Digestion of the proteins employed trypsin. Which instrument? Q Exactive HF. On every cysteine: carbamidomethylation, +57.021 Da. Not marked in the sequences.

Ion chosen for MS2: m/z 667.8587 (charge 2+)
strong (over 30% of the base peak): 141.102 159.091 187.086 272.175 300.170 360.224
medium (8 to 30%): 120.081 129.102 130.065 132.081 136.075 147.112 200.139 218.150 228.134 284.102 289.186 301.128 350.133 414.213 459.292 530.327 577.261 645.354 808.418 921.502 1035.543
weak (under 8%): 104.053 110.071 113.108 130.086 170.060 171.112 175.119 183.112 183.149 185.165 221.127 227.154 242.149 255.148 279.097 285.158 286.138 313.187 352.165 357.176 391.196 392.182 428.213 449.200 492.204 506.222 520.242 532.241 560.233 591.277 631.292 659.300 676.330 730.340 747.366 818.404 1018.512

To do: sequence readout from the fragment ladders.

Given a precursor m/z of 667.8587 and a charge of 2+, the neutral mass equals 1333.703 Da.

y series (read from the C-terminus; start 19.018, water plus a proton):
y1 147.112: +128.094 = K
y2 218.150: +71.038 = A
y3 289.186: +71.036 = A
y4 360.224: +71.038 = A
y5 459.292: +99.068 = V
y6 530.327: +71.035 = A
y7 645.354: +115.027 = D
y8 808.418: +163.064 = Y
y9 921.502: +113.084 = L/I
y10 1035.543: +114.041 = N
MH+ minus the last y ion: 299.17 = possibly L/I + W (order not shown)

The b series is read from the N-terminus and starts from a proton (1.007):
b2 300.170: +299.163 = possibly L/I + W (order not shown)
b3 414.213: +114.043 = N

These singly charged ions give only part of the sequence: {299.163}NLYDAVAAAK. L = Leu or Ile.

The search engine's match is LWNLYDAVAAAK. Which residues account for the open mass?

299.163 Da is LW, whose residues add up to 299.163.
Whole peptide: calculated 1333.703 Da, measured 1333.703.

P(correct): 0.99
Marked peaks:
  129.102 y1-H2O
  130.086 y1-NH3
  136.075 Y immonium
  147.112 y1
  159.091 W immonium
  171.112 AV internal
  200.139 y2-H2O
  218.150 y2
  228.134 NL internal
  242.149 AVA internal
  272.175 a2
  279.097 YD internal
  286.138 DAV internal
  289.186 y3
  300.170 b2
  301.128 WN internal
  313.187 AVAA internal
  350.133 YDA internal
  357.176 DAVA internal
  360.224 y4
  391.196 NLY internal
  392.182 LYD internal
  414.213 b3
  449.200 YDAV internal
  459.292 y5
  506.222 NLYD internal
  530.327 y6
  645.354 y7
  808.418 y8
  921.502 y9
  1018.512 y10-NH3
  1035.543 y10